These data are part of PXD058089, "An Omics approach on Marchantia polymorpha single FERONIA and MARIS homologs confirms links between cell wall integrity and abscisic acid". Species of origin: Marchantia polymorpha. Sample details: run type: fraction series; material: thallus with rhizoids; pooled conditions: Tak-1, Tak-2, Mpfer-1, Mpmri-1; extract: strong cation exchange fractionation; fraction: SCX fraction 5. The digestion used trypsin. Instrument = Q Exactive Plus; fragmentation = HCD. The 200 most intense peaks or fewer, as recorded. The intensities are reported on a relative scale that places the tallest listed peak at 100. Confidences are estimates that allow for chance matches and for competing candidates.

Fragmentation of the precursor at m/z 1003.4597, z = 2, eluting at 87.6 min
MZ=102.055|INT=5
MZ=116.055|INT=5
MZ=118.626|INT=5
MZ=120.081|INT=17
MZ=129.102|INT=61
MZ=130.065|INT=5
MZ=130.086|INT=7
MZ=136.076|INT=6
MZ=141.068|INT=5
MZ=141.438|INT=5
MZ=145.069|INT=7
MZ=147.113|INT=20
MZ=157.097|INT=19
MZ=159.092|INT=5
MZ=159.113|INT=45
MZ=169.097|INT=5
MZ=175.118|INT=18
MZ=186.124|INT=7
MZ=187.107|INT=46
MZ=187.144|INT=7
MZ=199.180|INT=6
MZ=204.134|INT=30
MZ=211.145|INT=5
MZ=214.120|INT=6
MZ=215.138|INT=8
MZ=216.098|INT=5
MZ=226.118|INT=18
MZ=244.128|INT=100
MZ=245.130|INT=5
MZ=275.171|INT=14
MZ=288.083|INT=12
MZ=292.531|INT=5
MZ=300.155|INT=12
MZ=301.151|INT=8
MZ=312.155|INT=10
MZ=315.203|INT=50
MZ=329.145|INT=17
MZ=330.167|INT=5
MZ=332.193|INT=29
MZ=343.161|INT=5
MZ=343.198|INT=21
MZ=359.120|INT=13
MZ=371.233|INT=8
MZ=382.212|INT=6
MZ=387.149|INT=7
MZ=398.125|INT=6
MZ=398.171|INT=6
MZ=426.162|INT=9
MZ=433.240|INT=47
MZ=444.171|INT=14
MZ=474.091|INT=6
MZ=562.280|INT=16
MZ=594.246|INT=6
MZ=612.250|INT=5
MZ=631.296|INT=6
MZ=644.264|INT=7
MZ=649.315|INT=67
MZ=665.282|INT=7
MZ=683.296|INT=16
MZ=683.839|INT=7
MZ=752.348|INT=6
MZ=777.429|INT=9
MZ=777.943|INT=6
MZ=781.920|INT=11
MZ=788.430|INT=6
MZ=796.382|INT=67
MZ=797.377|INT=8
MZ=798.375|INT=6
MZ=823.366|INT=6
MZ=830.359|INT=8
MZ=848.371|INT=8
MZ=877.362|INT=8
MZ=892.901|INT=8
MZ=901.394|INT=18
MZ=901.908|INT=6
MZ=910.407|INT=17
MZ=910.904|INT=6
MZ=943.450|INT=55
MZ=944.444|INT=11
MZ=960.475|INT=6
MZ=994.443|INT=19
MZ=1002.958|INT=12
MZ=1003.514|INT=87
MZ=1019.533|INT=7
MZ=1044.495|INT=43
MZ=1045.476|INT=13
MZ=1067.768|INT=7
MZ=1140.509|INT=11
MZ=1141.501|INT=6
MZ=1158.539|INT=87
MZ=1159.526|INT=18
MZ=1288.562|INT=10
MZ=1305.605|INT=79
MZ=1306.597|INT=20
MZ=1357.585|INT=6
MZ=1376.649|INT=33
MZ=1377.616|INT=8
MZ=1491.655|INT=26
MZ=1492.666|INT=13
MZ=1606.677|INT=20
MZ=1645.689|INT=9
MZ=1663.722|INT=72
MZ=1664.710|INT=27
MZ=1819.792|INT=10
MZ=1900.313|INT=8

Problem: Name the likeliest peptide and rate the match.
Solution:
1) SVGVGDDAFNTFFSETGAGK (99%)

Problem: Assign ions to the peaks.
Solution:
| m/z | ion |
|---|---|
| 244.128 | b3 |
| 1158.539 | y11 |
| 1305.605 | y12 |
| 1663.722 | y16 |
| 796.382 | y8 |
| 649.315 | y7 |
| 129.102 | y1-H2O |
| 943.450 | y9 |
| 315.203 | a4 |
| 433.240 | y5 |
| 187.107 | b2 |
| 159.113 | a2 |
| 1044.495 | y10 |
| 1376.649 | y13 |
| 204.134 | y2 |
| 332.193 | y4 |
| 1491.655 | y14 |
| 343.198 | b4 |
| 147.113 | y1 |
| 1606.677 | y15 |
| 157.097 | int VG |
| 994.443 | precursor-H2O 2+ |
| 226.118 | b3-H2O |
| 901.394 | y18-H2O 2+ |
| 329.145 | int GVGD |
| 910.407 | y18 2+ |
| 120.081 | imm F |
| 683.296 | b8-H2O |
| 562.280 | y6 |
| 275.171 | y3 |
| 359.120 | int GDDA |
| 1492.666 | y14 iso1 |
| 288.083 | int GDD |
| 1819.792 | y18 |
| 1645.689 | y16-H2O |
| 848.371 | b9 |
| 830.359 | b9-H2O |
| 186.124 | y2-H2O |
| 387.149 | int VGDD |
| 130.086 | y1-NH3 |
| 214.120 | int GVG |
| 1357.585 | b13 |
| 823.366 | y16-H2O 2+ |
| 910.904 | y18 2+ iso1 |
| 382.212 | b5-H2O |
| 631.296 | y7-H2O |
| 169.097 | b2-H2O |
| 216.098 | int NT |
| 245.130 | b3 iso1 |
| 102.055 | imm E |

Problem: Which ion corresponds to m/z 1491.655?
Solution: m/z 1491.655 is y14: the last 14 residues (DAFNTFFSETGAGK), charge 1+.

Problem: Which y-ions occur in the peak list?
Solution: y1, y2, y3, y4, y5, y6, y7, y8, y9, y10, y11, y12, y13, y14, y15, y16 and y18.